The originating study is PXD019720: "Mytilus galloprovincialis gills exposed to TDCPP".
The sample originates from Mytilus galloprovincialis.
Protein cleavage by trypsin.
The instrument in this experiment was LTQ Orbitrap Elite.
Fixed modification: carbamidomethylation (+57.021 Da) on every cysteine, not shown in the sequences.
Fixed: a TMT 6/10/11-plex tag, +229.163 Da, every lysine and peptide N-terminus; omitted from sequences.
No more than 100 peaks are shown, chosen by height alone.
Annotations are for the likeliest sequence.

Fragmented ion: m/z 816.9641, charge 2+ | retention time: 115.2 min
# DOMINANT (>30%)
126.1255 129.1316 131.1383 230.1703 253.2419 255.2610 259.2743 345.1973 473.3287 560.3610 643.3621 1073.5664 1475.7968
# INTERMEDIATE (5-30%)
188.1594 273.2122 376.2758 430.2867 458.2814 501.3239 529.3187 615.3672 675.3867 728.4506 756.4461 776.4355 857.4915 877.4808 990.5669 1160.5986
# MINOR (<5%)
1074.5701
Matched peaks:
mz,ion
126.1255,tag reporter
129.1316,tag reporter
131.1383,tag reporter
230.1703,tag ion
345.1973,b1
376.2758,y1
430.2867,a2
458.2814,b2
473.3287,y2
501.3239,a3
529.3187,b3
560.3610,y3
615.3672,a4
643.3621,b4
675.3867,y4
728.4506,a5
756.4461,b5
776.4355,y5
857.4915,b6
877.4808,y6
990.5669,y7
1073.5664,b8
1074.5701,b8 isotope
1160.5986,b9
Likeliest peptide: DLANLTTDSPK, 99%
Modifications: only the fixed ones | Chemical formula: C65[13C]8H123N15[15N]2O24 | Calculated mass: 1631.9136 Da | Intensity explained: 69% | Cleavages seen: 10 of 10 | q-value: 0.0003 | Species: Mytilus galloprovincialis